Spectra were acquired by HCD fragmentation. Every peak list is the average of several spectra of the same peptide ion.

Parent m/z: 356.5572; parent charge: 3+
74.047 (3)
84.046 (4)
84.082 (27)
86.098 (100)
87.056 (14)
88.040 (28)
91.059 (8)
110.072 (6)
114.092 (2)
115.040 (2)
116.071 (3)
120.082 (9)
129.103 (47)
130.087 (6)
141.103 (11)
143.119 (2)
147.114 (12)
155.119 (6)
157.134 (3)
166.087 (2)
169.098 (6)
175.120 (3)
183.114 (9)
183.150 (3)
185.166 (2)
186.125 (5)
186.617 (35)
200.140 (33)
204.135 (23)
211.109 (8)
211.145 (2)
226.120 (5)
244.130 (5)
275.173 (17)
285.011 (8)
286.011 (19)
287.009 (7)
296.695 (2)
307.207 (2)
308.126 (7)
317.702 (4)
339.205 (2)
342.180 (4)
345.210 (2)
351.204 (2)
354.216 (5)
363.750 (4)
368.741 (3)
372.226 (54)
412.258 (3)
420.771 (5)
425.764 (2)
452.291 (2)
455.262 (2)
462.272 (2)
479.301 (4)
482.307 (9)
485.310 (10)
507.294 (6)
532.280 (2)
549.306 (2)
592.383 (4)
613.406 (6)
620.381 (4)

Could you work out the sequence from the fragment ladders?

The precursor ion at m/z 356.5572 carries charge 3+, so its neutral mass is 1066.650 Da.

Beginning at water plus a proton (19.018), read the y ions from the C-terminus:
y1 147.114: +128.096 = K
y2 204.135: +57.021 = G
y3 275.173: +71.038 = A
y4 372.226: +97.053 = P
y5 485.310: +113.084 = L/I
y6 613.406: +128.096 = K
Gap between the last y ion and the whole peptide (MH+): 454.25 = residues left unassigned

b ladder from the N-terminus, baseline proton = 1.007:
b? 342.180: +341.173 = residues left unassigned
b? 455.262: +113.082 = L/I

The steps fix [341.173 Da]LKLPAGK, where a mass stands for residues that they leave open. Mass does not tell L from I, so L stands for either.

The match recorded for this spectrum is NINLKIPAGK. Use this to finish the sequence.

NIN weighs 341.170, for the gap of 341.173.
Its calculated mass is 1066.650 Da, and the precursor gives 1066.650.

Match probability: 0.99
Peak annotations:
ion	m/z
imm. L/I	86.098
y4	372.226
y1-H2O	129.103
y4²⁺	186.617
a2	200.140
imm. K-NH3	84.082
y2	204.135
y3	275.173
a1	87.056
y1	147.114
internal-PA-CO	141.103
y5	485.310
b2-NH3	211.109
y6	613.406
y1-NH3	130.087
internal-PA	169.098
y2-H2O	186.125
y8²⁺	420.771
internal-PAG	226.120
y4-H2O	354.216
b3	342.180
y7²⁺	363.750
internal-IP-CO	183.150
y8-NH3²⁺	412.258
y6²⁺	307.207
internal-IP	211.145
b4	455.262
internal-IPAG	339.205